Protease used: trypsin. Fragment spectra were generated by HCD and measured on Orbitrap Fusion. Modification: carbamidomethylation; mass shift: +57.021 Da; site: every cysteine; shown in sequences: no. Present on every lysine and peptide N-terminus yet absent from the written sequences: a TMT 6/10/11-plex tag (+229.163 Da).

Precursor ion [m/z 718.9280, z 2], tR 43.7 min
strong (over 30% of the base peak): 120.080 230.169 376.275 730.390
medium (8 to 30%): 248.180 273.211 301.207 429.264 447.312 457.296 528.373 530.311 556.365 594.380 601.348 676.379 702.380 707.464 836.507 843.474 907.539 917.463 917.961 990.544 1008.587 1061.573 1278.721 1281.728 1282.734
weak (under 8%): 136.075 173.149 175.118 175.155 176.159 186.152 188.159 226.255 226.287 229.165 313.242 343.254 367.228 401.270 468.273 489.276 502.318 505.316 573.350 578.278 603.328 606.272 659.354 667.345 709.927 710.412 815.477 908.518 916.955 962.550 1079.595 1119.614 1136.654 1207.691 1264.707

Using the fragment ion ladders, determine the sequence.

The precursor is at m/z 718.9280, its charge is 2+, and its neutral mass is 1435.841 Da.

With water plus a proton (19.018) as the starting point, the y ladder from the C-terminus reads:
y1 376.275: +357.257 = K(+229.16)
y2 447.312: +71.037 = A
y3 594.380: +147.068 = F
y4 707.464: +113.084 = L/I
y5 836.507: +129.043 = E
y6 907.539: +71.032 = A
y7 1008.587: +101.048 = T
y8 1136.654: +128.067 = Q
The last y ion falls 300.19 short of MH+, which corresponds to A with the terminal +229.16

b ions in order from the N-terminus, measured from a proton (1.007):
b1 301.207: +300.200 = A with the terminal +229.16
b2 429.264: +128.057 = Q
b3 530.311: +101.047 = T
b4 601.348: +71.037 = A
b5 730.390: +129.042 = E
b6 843.474: +113.084 = L/I
b7 990.544: +147.070 = F
b8 1061.573: +71.029 = A
(MH+ - H2O) less the final b ion: 357.27 = K(+229.16)

The matched peptide is AQTAELFAK, calculated mass 1435.844 Da. Note that the steps do not separate L from I.

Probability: 99%
Peak identities:
ion	m/z
imm. F	120.080
whole tag	230.169
a1	273.211
b1	301.207
y1	376.275
a2	401.270
b2	429.264
y2	447.312
a3	502.318
b3	530.311
a4	573.350
y3	594.380
b4	601.348
y4	707.464
precursor-H2O++	709.927
precursor-NH3++	710.412
b5	730.390
a6	815.477
y5	836.507
b6	843.474
y6	907.539
a7	962.550
b7	990.544
y7	1008.587
b8	1061.573
y8-NH3	1119.614
y8	1136.654